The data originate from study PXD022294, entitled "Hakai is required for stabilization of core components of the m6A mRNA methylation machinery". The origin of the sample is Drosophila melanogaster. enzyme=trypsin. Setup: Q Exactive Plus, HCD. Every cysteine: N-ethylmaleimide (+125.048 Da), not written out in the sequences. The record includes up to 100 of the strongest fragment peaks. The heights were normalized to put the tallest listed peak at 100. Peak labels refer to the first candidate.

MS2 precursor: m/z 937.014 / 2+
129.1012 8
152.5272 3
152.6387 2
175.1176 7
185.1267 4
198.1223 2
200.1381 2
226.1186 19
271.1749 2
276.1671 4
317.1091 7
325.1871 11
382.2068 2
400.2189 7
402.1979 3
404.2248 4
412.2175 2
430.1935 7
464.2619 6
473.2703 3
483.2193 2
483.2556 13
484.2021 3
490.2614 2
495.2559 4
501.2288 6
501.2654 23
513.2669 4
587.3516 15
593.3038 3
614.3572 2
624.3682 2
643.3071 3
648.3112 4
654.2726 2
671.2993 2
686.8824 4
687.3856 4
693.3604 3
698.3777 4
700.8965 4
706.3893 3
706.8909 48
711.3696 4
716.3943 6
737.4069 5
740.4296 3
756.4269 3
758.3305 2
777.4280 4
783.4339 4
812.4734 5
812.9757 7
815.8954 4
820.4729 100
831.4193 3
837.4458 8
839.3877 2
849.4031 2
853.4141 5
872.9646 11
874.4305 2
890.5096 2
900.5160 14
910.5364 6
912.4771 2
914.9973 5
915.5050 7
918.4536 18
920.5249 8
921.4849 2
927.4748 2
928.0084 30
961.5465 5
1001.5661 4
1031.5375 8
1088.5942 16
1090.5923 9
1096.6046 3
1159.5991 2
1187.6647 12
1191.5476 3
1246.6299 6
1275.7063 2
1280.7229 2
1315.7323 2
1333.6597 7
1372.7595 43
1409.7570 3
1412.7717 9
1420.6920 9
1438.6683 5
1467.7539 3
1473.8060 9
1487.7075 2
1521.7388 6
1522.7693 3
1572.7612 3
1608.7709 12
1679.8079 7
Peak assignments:
y13: 1372.76
prec-H2O++: 928.01
b5: 501.27
b5-H2O: 483.26
y17++: 872.96
y10: 1090.59
y14: 1473.81
y16++: 837.45
y1: 175.12
b4: 400.22
y4: 464.26
y9: 961.55
y14++: 737.41
y13++ 13C: 687.39
y13++: 686.88
y7: 777.43
b8: 783.43
y5: 593.30
a5: 473.27
b14: 1409.76
y6: 706.39
b11: 1096.60
y12: 1275.71
b4-H2O: 382.21
y8: 890.51
int. PGKE: 412.22
b2: 200.14
b13: 1280.72
b9: 912.48
b3: 271.17
Match: KAAETPGKEAIAIEAFAR (prob. 99%)
Formula: C83H137N23O26
Calculated monoisotopic mass: 1872.0105 Da
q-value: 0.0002